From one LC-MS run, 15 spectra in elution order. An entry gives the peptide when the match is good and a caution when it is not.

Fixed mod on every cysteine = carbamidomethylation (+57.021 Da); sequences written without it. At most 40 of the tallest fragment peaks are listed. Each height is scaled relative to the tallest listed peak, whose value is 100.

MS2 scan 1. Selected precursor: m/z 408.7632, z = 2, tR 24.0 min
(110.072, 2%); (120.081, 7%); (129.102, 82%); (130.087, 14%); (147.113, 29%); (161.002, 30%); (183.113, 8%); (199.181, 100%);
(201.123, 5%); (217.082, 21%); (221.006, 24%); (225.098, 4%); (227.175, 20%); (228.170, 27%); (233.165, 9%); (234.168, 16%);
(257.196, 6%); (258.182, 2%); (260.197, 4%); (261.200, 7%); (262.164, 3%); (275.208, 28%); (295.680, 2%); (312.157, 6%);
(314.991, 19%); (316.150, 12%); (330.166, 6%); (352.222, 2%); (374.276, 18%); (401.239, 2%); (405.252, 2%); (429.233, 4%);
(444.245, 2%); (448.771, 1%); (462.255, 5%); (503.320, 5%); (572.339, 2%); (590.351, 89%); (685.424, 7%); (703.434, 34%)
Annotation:
199.181,a2
590.351,y5
129.102,y1-H2O
703.434,y6
147.113,y1
275.208,y2
228.170,int. VK
217.082,int. SE
227.175,b2
374.276,y3
130.087,y1-NH3
316.150,int. SEV
183.113,int. LS-H2O
685.424,y6-H2O
312.157,int. LSE-H2O
257.196,y2-H2O
330.166,int. LSE
503.320,y4
201.123,int. LS
429.233,int. LSEV
295.680,y5++
572.339,y5-H2O
352.222,y6++
444.245,int. SEVK
258.182,y2-NH3
Proposed sequence: LLSEVKK [probable]

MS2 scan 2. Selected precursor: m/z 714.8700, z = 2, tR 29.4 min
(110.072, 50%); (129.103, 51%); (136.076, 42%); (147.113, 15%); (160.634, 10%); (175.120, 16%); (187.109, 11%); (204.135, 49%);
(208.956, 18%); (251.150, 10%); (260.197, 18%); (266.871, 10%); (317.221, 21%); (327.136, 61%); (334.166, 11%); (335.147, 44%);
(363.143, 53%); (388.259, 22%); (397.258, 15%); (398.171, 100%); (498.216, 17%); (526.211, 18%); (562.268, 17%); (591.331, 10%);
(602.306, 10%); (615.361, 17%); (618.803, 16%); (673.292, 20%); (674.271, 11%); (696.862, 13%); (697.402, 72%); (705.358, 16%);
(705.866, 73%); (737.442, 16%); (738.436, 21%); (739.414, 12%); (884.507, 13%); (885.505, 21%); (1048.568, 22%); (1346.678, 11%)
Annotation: no ion series assigned
Proposed sequence: no peptide assigned

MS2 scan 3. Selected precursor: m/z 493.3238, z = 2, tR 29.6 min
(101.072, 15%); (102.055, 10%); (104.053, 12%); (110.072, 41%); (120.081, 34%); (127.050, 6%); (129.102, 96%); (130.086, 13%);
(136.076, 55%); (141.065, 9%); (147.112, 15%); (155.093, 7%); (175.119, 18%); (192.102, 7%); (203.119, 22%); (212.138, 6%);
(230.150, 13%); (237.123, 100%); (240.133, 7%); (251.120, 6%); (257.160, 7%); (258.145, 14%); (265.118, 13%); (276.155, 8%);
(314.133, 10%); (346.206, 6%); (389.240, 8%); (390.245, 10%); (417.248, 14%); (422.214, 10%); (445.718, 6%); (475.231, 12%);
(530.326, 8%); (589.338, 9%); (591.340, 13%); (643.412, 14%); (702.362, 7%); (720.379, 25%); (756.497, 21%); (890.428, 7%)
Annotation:
129.102,y1-H2O
756.497,y7
147.112,y1
101.072,Q immonium
258.145,y2-NH3
417.248,y4
643.412,y6
130.086,y1-NH3
230.150,b2
530.326,y5
257.160,y5-NH3++
212.138,b2-H2O
346.206,y3
Proposed sequence: TKLLIAAQK [secure]

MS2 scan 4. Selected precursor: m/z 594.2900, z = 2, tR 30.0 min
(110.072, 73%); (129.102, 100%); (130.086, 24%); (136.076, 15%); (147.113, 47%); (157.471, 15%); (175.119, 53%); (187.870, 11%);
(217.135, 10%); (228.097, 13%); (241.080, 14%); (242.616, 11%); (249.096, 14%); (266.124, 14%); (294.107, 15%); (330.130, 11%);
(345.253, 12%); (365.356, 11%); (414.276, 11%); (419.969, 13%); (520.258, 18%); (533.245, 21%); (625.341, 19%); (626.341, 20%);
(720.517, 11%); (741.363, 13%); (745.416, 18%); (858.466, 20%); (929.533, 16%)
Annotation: no ion series assigned
Proposed sequence: not identified

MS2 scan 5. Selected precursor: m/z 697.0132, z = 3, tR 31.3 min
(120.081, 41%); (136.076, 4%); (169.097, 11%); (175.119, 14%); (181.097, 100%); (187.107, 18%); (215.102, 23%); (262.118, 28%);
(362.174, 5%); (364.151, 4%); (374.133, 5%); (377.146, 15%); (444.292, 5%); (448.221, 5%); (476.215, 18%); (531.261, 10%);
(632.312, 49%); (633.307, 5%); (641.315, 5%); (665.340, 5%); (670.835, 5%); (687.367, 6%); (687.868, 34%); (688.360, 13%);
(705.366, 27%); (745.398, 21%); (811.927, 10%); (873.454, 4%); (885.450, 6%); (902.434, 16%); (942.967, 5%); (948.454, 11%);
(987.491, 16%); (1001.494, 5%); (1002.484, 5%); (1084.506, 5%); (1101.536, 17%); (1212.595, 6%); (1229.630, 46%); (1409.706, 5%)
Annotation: no ion series assigned
Proposed sequence: no reliable match

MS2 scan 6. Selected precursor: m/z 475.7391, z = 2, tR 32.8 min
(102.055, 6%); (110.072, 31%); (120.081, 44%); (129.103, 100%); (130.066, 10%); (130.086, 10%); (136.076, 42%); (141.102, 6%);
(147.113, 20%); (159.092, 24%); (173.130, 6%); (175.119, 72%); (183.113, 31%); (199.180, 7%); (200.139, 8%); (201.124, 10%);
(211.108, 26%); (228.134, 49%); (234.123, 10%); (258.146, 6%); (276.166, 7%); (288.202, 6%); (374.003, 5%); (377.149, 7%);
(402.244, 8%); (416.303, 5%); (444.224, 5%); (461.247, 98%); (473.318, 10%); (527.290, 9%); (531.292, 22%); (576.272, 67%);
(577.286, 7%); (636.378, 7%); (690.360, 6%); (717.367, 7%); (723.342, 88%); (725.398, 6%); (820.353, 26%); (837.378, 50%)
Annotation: no ion series assigned
Proposed sequence: unknown

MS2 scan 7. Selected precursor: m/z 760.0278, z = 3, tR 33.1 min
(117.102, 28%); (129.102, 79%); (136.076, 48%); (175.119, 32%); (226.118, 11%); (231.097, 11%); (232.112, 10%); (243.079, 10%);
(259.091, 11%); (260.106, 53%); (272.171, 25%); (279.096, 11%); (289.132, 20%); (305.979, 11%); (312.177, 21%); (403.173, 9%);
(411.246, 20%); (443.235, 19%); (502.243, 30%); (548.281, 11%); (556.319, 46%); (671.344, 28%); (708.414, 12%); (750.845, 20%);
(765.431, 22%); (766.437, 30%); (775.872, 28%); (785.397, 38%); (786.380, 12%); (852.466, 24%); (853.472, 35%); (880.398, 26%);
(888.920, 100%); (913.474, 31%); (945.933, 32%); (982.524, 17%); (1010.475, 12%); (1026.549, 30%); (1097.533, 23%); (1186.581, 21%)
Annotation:
888.920,y15++
260.106,b2
136.076,Y immonium
556.319,y5
785.397,y7
945.933,y16++
175.119,y1
913.474,y8
502.243,b4
775.872,y13++
671.344,y6
880.398,y15-NH3++
272.171,y2
289.132,int. CK
443.235,y4
232.112,a2
403.173,int. CKN
Proposed sequence: VCKNPESNYCLKNDLGNPR [secure]
Probable second peptide in the scan: QEYDESGPSIVHR, 2+, precursor 758.85. Ions: y2 312.177, y3 411.246, y6 708.414, y7 765.431, y8 852.466

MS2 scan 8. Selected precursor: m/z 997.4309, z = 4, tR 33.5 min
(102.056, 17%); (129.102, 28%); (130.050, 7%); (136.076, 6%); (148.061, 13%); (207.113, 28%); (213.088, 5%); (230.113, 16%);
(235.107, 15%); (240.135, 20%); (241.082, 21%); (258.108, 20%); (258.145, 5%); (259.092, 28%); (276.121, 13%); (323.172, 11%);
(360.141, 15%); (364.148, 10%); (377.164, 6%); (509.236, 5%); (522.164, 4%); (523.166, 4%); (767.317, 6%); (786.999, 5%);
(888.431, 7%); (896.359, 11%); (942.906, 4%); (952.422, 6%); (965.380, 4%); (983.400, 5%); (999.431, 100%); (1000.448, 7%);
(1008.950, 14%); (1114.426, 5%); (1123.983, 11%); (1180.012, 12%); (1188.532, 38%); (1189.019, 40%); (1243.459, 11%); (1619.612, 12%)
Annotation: no ion series assigned
Proposed sequence: not identified

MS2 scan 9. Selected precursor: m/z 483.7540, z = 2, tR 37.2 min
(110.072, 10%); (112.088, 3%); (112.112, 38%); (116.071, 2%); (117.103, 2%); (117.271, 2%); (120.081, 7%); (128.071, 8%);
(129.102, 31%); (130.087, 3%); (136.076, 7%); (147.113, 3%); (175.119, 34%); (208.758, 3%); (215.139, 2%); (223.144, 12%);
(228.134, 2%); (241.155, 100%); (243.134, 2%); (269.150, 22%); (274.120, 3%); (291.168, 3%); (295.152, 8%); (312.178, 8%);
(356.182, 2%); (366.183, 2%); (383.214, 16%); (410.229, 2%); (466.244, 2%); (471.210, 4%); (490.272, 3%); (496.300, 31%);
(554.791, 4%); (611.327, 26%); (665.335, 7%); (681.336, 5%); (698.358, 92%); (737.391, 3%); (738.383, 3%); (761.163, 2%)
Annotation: no ion series assigned
Proposed sequence: no reliable match

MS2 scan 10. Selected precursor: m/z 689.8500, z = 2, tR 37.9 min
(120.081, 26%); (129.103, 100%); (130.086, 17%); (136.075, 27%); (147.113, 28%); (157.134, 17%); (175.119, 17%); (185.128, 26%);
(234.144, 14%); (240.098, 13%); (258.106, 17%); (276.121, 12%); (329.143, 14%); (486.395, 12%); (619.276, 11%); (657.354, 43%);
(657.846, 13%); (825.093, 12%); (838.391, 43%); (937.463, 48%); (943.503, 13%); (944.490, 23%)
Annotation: no ion series assigned
Proposed sequence: no confident match

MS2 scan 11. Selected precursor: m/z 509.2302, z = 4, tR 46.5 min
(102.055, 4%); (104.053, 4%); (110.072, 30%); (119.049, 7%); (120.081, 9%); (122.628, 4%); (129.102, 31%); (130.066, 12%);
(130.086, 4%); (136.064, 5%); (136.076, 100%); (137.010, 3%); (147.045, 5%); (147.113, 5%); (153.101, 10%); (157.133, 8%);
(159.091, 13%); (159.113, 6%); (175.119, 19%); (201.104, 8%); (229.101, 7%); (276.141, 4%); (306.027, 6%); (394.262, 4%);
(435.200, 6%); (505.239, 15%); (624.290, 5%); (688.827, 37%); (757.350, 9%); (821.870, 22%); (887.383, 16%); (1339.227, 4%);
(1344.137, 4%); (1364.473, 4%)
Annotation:
136.076,Y immonium
688.827,y11++
110.072,H immonium
821.870,y13++
175.119,y1
887.383,y14++
505.239,y12+++
159.091,W immonium
757.350,y12++
201.104,int. PM-CO
229.101,int. PM
435.200,y3
624.290,y15+++
102.055,E immonium
104.053,M immonium
Proposed sequence: YPMEHGVVRDWNDMER [probable]

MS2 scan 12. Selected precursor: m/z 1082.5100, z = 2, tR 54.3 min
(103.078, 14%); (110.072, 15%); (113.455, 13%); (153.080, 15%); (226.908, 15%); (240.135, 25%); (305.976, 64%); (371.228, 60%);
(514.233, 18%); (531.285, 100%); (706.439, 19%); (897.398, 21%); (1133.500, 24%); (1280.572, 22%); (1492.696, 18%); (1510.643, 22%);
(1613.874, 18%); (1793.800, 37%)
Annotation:
531.285,y5
371.228,b3
1793.800,y16
240.135,b2-H2O
1133.500,y11
1280.572,y12
1510.643,y14
897.398,y16++
Proposed sequence: EKLPWTEFAESAEDGPTTR [probable]

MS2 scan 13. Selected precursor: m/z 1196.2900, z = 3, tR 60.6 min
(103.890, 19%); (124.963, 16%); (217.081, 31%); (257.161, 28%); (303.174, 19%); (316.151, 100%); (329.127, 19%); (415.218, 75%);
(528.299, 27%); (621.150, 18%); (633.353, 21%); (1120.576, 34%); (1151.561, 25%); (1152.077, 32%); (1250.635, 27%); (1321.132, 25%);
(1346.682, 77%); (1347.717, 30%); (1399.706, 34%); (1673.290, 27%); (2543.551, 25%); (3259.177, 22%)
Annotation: no ion series assigned
Proposed sequence: not identified

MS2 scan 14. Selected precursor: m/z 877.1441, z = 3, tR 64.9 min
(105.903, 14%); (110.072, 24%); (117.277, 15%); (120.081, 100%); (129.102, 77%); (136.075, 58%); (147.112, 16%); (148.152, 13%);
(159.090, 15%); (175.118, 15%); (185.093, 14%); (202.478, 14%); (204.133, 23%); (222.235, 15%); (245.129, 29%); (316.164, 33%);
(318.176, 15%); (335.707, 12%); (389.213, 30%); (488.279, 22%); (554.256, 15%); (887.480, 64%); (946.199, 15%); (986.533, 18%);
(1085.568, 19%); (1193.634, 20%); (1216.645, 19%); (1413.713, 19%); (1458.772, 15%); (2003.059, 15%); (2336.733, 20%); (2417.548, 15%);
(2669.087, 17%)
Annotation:
120.081,F immonium
129.102,y1-H2O
887.480,y9
316.164,b3
389.213,y4
245.129,b2
204.133,y2
488.279,y5
1216.645,y12
986.533,y18++
147.112,y1
318.176,y3
1458.772,y14
Proposed sequence: FPALTQEQKKELSEIAQSIVANGK [probable]

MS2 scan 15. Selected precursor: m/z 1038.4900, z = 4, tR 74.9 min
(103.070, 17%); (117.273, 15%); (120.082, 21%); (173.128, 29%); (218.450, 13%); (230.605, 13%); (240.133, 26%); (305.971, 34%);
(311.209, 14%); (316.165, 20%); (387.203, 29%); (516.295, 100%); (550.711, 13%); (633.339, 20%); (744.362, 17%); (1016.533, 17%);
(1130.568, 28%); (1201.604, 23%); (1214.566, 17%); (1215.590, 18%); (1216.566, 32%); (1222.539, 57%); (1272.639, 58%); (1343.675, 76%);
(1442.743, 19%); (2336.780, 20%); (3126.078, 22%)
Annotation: no ion series assigned
Proposed sequence: unidentified

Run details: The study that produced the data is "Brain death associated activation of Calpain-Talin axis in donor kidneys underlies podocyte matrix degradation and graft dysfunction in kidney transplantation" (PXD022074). The sample was sourced from Homo sapiens. Recorded for this sample: run type: fraction series; material: kidney cortex biopsy, pooled; fraction: gel slice 15. The protease used was trypsin. Measured on Q Exactive HF.